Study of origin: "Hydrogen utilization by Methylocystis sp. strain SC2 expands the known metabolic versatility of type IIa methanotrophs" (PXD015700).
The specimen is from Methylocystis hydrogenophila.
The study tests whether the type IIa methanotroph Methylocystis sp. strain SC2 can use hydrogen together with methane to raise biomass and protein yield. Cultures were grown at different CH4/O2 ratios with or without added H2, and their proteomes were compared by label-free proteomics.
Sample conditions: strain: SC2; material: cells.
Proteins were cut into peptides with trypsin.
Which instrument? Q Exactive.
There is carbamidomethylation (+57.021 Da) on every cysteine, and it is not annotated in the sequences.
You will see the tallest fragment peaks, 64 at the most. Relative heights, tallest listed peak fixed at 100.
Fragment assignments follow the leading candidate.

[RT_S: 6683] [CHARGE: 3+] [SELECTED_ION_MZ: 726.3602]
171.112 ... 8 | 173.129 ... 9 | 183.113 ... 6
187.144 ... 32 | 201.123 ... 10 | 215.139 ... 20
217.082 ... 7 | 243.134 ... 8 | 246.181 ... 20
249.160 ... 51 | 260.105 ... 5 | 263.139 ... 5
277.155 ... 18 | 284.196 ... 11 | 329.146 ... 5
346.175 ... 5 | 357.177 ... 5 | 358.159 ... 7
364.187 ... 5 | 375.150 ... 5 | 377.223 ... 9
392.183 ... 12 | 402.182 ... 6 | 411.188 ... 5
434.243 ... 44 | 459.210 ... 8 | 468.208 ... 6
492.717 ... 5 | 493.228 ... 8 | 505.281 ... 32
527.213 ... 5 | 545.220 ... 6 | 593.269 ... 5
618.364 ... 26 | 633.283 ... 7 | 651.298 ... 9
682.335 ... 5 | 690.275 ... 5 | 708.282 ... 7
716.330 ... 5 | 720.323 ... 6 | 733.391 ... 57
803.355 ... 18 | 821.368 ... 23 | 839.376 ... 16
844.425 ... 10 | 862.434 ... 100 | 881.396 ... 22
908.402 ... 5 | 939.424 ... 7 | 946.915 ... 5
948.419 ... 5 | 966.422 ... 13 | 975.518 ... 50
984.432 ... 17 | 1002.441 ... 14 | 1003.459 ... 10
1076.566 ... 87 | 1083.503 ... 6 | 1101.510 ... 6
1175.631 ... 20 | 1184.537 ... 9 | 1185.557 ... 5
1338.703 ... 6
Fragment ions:
int VT-CO	173.13
int VT-H2O	183.11
int TL-CO	187.14
int VT	201.12
int TL	215.14
int DT	217.08
int LE	243.13
y2	246.18
a2	249.16
int AGM	260.11
int YV	263.14
b2	277.16
int DLAG	357.18
int LED	358.16
a3	364.19
int DTGT	375.15
y3	377.22
b3	392.18
y4	434.24
int TLED	459.21
b4	493.23
y5	505.28
y6	618.36
b6-H2O	633.28
b6	651.30
b7-H2O	720.32
y7	733.39
b8-H2O	821.37
b8	839.38
y8-H2O	844.43
y8	862.43
y9	975.52
b9-H2O	984.43
b9	1002.44
y10	1076.57
b10-H2O	1083.50
b10	1101.51
y11	1175.63
b11-H2O	1184.54
y12	1338.70
What it could be:
1. LYDTGTSTYVTLEDLAGMVK	99%
PTMs: none | Molecular formula: C96H153N21O34S | Intensity explained: 82% | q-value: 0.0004 | From protein: Polyhydroxyalkanoate synthesis repressor PhaR (phaR, A0ABX6EFH4) | Position in protein: 18-37